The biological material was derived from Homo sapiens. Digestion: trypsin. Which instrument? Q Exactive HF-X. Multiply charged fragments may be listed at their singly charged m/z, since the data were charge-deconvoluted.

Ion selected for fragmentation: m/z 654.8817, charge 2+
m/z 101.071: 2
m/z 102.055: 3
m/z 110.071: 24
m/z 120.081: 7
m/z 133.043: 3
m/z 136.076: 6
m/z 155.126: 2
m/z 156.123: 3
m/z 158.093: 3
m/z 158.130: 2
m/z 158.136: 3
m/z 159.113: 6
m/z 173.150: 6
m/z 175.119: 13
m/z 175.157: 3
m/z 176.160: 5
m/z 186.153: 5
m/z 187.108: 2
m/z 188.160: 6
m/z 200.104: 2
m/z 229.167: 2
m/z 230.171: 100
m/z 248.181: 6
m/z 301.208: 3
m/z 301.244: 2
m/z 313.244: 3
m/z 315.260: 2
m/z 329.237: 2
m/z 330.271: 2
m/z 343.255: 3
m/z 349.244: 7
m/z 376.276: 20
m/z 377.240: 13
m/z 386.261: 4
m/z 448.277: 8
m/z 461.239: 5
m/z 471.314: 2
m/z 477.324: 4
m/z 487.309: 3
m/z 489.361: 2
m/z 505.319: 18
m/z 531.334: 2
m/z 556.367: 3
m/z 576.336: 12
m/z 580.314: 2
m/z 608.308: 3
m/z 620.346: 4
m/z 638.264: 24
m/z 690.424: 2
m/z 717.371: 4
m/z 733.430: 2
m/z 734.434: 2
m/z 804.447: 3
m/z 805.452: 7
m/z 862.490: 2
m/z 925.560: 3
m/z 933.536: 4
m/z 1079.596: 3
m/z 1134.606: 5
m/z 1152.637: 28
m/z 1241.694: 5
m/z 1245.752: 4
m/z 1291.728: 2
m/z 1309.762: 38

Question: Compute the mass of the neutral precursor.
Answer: Evaluating 2 × (m/z − 1.00728) gives 1307.749 Da.

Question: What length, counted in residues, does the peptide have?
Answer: Residue count: 7.

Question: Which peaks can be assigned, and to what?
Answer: {"101.07": "imm(Q)", "102.06": "imm(E)", "120.08": "imm(F)", "230.17": "whole tag", "349.24": "a(1)+", "376.28": "y(1)+", "377.24": "b(1)+", "448.28": "b(2)+", "487.31": "y(2)-H2O+", "505.32": "y(2)+", "576.34": "b(3)+", "620.35": "y(3)+", "733.43": "y(4)+", "804.45": "b(5)+"}

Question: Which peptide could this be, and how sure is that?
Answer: [+229.1629]-FAQIDEK[+229.1629] [0.99]